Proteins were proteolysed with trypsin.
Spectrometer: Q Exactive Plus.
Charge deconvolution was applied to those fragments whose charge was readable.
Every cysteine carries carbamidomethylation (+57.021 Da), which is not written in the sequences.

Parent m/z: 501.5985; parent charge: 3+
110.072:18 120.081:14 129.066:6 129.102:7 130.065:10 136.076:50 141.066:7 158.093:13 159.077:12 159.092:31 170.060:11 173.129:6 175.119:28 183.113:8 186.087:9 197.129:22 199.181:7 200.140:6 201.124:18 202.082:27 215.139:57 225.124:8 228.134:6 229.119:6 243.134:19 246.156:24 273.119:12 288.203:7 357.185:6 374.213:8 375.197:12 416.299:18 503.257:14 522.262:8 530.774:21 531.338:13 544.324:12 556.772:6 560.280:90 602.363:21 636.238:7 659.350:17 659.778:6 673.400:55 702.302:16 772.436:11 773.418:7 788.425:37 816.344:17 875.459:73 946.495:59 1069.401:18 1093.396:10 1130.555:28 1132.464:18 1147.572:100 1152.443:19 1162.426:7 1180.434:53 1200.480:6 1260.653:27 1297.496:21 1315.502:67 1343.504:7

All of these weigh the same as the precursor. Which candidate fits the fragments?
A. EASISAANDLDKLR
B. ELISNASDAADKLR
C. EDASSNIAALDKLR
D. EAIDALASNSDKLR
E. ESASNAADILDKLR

B: ELISNASDAADKLR. Matched ions (b and y): 3 for A, 12 for B, 3 for C, 3 for D and 3 for E.

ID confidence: almost certain, 99%
Fragment ions:
ion	m/z
internal AS-H2O	141.07
y1-NH3	158.09
internal AS	159.08
internal IS-CO	173.13
y1	175.12
internal IS-H2O	183.11
internal NA	186.09
y3-NH3²⁺	200.14
internal IS	201.12
internal SN	202.08
a2	215.14
b2-H2O	225.12
b2	243.13
internal SNA	273.12
y2	288.20
y3	416.30
y10-NH3²⁺	522.26
y10²⁺	530.77
y5	602.36
y6	673.40
y7	788.43
y8	875.46
y9	946.50
y11-NH3	1130.56
y11	1147.57
y12	1260.65